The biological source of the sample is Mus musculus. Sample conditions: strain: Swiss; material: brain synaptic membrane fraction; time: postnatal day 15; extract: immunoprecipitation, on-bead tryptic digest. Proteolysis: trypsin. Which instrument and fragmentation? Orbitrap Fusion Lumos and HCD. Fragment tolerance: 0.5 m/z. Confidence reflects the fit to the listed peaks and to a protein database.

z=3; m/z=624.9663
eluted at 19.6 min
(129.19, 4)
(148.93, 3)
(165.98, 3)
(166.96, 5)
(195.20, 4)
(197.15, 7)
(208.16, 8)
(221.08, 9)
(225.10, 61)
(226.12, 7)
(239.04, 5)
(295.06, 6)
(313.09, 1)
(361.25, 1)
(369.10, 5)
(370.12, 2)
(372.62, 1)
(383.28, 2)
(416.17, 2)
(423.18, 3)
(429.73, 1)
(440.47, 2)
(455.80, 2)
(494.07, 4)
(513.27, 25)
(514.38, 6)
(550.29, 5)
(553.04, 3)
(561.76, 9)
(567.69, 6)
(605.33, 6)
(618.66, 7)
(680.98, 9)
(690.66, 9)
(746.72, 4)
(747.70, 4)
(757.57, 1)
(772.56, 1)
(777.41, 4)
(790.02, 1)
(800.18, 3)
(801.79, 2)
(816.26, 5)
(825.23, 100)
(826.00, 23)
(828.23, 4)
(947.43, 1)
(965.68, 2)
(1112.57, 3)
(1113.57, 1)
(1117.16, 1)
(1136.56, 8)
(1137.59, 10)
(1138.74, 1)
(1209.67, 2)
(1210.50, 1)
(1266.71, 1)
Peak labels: 197.15 is a2, 225.10 is b2, 416.17 is y4, 423.18 is y13³⁺, 494.07 is b5, 513.27 is y5, 514.38 is y5 13C, 605.33 is y12²⁺, 680.98 is b14²⁺, 690.66 is y14²⁺, 800.18 is y8, 825.23 is y17²⁺, 1112.57 is y11, 1113.57 is y11 13C, 1209.67 is y12, 1210.50 is y12 13C
ID: SHPGDLGPPSKDGDPSGPR
ID confidence: 0.99
Competing matches: none found
Modifications: none; Formula: C78H121N25O29; Monoisotopic mass: 1871.8762 Da; Error: +0.5 ppm; Backbone bonds with an ion: 8 of 18; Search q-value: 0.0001; Measured neutral mass: 1871.877 Da